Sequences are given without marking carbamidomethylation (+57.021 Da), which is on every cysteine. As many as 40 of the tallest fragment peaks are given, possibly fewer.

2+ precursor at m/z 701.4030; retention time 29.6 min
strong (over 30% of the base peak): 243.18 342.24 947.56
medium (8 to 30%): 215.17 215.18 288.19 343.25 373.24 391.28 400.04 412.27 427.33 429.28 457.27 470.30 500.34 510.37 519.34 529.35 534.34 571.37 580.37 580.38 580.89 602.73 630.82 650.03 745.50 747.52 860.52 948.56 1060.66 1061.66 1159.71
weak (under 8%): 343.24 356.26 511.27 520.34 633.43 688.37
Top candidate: LEVISDLLQMLK (0.99)
Mods: none; Calculated monoisotopic mass: 1400.7949 Da; Precursor mass error: -2.5 ppm; Intensity explained: 62%; Backbone bonds with an ion: 7 of 11; Taxon: Saccharomyces cerevisiae; Observed mass: 1400.791 Da
Labelled peaks:
a2 215.17
b2 243.18
b3 342.24
y3-H2O or y6^2 373.24
y3 391.28
a4 427.33
y4 519.34
y4 iso1 520.34
y10-H2O^2 571.37
y10^2 580.38
y6 745.50
y7 860.52
y8 947.56
y8 iso1 948.56
y9 1060.66
y10 1159.71

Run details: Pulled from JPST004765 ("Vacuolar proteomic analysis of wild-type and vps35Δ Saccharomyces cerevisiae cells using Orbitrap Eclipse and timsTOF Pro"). The sample was prepared from Saccharomyces cerevisiae. Digestion of the proteins employed trypsin. Expect fragment mass errors of up to 0.5 m/z.